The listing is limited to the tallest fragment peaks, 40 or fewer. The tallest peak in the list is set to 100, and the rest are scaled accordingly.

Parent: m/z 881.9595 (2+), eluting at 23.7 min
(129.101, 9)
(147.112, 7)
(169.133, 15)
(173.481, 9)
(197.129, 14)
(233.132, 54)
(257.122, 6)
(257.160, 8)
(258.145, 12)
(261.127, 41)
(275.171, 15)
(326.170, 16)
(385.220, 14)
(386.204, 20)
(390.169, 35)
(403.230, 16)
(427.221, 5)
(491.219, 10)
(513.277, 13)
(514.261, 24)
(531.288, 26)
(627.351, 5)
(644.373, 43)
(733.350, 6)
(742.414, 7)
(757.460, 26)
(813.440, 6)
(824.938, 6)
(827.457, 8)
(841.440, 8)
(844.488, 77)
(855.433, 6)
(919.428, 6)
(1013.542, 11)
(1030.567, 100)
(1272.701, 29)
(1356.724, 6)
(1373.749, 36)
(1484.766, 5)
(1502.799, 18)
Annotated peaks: 147.112 -> y(1), 275.171 -> y(2), 403.230 -> y(3), 531.288 -> y(4), 644.373 -> y(5), 757.460 -> y(6), 844.488 -> y(7), 1030.567 -> y(8), 1272.701 -> y(9), 1373.749 -> y(10), 1502.799 -> y(11), 261.127 -> b(2), 390.169 -> b(3), 491.219 -> b(4), 733.350 -> b(5), 919.428 -> b(6), 129.101 -> y(1)-H2O, 257.160 -> y(2)-H2O, 258.145 -> y(2)-NH3, 385.220 -> y(3)-H2O, 386.204 -> y(3)-NH3, 513.277 -> y(4)-H2O, 514.261 -> y(4)-NH3, 627.351 -> y(5)-NH3, 827.457 -> y(7)-NH3, 1013.542 -> y(8)-NH3, 1356.724 -> y(10)-NH3, 1484.766 -> y(11)-H2O, 197.129 -> b(2)-CH4SO, 326.170 -> b(3)-CH4SO, 427.221 -> b(4)-CH4SO, 855.433 -> b(6)-CH4SO, 233.132 -> a(2), 257.122 -> QQ internal
Candidate: M[Oxidation]LETK[GG]WSLLQQQK
ID confidence: very high, 99%
Mods: oxidation on M1 and a diglycine remnant of ubiquitin on K5; Monoisotopic mass: 1761.9084 Da; Precursor mass error: -2.2 ppm; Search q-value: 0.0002; Protein: Keratin, type II cytoskeletal 8 (Krt8, P11679); Taxon: Mus musculus; Residues the ladder does not order: M1-L2

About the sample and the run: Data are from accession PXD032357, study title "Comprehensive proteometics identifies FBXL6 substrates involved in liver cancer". Organism(s): Mus musculus. Experimental condition: material: liver tissue; health: hepatocellular carcinoma. Digestion of the proteins employed trypsin. These are HCD spectra acquired on Orbitrap Fusion.